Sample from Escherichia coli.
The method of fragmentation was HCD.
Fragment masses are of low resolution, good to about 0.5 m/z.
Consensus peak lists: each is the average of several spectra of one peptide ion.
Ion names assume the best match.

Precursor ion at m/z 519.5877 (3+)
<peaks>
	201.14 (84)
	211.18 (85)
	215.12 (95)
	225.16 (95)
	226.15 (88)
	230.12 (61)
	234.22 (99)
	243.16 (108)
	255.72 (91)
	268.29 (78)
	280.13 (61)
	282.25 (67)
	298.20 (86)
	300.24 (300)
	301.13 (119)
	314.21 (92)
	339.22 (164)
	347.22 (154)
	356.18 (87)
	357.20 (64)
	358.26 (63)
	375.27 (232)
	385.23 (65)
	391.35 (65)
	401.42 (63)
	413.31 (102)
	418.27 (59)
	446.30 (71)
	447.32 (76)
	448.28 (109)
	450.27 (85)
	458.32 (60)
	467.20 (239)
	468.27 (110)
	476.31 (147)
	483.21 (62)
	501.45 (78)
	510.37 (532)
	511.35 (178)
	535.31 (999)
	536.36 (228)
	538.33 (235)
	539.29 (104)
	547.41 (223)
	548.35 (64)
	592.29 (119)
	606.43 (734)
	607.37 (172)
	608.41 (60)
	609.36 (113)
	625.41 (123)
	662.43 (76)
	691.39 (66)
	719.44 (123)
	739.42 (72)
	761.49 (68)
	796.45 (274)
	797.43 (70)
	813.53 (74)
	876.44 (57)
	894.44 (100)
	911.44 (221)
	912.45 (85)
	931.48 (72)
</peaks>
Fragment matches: 375.27 is y3 +SLR, 535.31 is y4 +C(+57.02), 268.29 is y4^2, 606.43 is y5 +A, 719.44 is y6 +L, 510.37 is y9^2 +ADN, 225.16 is b2 +E(-18.01)L, 339.22 is b3 +N, 467.20 is b4 +Q, 538.33 is b5 +A, 609.36 is b6 +A, 476.31 is b9^2 +DNL, 931.48 is y8-NH3, 450.27 is b4-NH3, 536.36 is y4+i, 539.29 is b5+i, 607.37 is y5+i
Potential peptides:
  E(-18.01)LNQAADNLAC(+57.02)SLR	0.99
Calculated mass: 1555.7413 Da | Bond coverage: 9 of 13 | Stretches of unproven order: E1-L2, D7-N8, S12-R14